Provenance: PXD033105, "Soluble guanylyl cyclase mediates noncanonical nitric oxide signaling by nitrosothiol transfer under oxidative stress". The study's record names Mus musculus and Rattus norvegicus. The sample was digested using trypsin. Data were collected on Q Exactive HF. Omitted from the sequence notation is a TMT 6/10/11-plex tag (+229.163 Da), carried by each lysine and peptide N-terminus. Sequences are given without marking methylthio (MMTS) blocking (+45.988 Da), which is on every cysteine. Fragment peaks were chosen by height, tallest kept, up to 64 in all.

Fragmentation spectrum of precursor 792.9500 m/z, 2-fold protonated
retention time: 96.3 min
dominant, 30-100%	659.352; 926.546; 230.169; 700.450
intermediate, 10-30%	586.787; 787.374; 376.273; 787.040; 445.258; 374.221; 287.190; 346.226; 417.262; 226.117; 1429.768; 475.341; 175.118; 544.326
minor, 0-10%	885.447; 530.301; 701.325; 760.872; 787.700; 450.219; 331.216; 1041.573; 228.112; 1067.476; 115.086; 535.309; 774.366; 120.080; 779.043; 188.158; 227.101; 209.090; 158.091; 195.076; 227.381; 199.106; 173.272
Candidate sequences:
  GSAVDPEPQVK [99%]
Modified residues: only the fixed ones | Explained intensity: 70% | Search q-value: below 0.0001 | Order not shown by the fragments: P6-E7, P8-Q9
Ion assignments: 659.352: b5, 926.546: y6, 230.169: whole tag, 700.450: y4, 376.273: y1, 445.258: b3, 374.221: b2, 287.190: b1, 346.226: a2, 417.262: a3, 226.117: internal PQ, 475.341: y2, 544.326: b4, 885.447: b7, 1041.573: y7, 227.101: internal PE, 209.090: internal PE-H2O, 199.106: internal PE-CO